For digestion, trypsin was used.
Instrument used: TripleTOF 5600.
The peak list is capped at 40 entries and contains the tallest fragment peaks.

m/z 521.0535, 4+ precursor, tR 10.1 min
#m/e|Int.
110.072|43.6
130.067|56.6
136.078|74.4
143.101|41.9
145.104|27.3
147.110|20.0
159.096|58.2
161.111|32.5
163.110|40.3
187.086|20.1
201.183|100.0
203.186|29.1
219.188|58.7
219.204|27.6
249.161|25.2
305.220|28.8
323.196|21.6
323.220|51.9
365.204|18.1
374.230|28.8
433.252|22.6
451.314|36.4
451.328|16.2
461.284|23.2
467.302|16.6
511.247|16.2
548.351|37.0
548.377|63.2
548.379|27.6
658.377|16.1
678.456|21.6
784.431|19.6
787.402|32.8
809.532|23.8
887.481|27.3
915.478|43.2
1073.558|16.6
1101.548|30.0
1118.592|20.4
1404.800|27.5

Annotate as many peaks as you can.
mz,ion
451.314,y1
548.377,y2
433.252,b3
658.377,b5
787.402,b6
915.478,b8
1101.548,b9
249.161,a2
1073.558,a9
136.078,Y immonium

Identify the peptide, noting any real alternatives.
{"YLRPQEAGWK(itraq8)PK(itraq8)": "99%"}

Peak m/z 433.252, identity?
That peak, m/z 433.252, is b3: the first 3 residues (YLR), charge 1+.

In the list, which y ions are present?
y1 and y2.

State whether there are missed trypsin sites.
None present.

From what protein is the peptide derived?
Calnexin homolog (Ahy_A03g012339, A0A445DT61), residues 121 to 132 (other genes whose proteins hold it: 1).